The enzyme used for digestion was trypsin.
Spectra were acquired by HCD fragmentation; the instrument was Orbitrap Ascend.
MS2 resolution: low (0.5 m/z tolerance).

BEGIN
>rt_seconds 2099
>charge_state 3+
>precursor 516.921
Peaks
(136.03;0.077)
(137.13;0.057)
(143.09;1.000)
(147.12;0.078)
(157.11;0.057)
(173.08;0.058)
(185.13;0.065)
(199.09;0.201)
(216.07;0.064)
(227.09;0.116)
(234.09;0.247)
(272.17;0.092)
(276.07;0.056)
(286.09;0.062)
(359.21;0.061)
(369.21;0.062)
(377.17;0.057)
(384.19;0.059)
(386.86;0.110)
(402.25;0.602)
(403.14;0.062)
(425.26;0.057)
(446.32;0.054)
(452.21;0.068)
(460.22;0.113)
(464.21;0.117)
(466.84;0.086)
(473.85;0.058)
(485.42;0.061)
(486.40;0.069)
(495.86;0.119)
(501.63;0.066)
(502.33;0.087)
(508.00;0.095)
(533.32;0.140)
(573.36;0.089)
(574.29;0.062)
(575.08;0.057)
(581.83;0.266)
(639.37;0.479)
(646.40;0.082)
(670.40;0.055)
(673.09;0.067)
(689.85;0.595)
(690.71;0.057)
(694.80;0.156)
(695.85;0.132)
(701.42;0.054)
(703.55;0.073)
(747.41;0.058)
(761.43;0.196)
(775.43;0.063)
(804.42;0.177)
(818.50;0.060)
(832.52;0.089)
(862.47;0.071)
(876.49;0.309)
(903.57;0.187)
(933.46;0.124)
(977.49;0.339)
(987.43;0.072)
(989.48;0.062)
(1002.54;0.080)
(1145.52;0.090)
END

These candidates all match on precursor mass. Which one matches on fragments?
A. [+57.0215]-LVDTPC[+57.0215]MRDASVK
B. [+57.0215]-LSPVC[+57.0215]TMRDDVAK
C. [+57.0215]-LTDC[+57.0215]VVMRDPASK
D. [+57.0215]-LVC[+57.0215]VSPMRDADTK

Answer: C

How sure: 0.85
Fragment ions:
  147.12 y1 +K
  234.09 y2 +S
  402.25 y4 +PA
  804.42 y7 +MRD
  903.57 y8 +V
  452.21 y8++
  1002.54 y9 +V
  581.83 y10++ +C[+57.0215]
  639.37 y11++ +D
  689.85 y12++ +T
  272.17 b2 +[+57.0215]-LT
  646.40 b5 +DC[+57.0215]V
  876.49 b7 +VM
  216.07 y2-H2O
  384.19 y4-H2O
  1145.52 y10-NH3
  369.21 b3-H2O
  508.00 b8-H2O++
  143.09 a1
  359.21 a3
  403.14 y4 isotope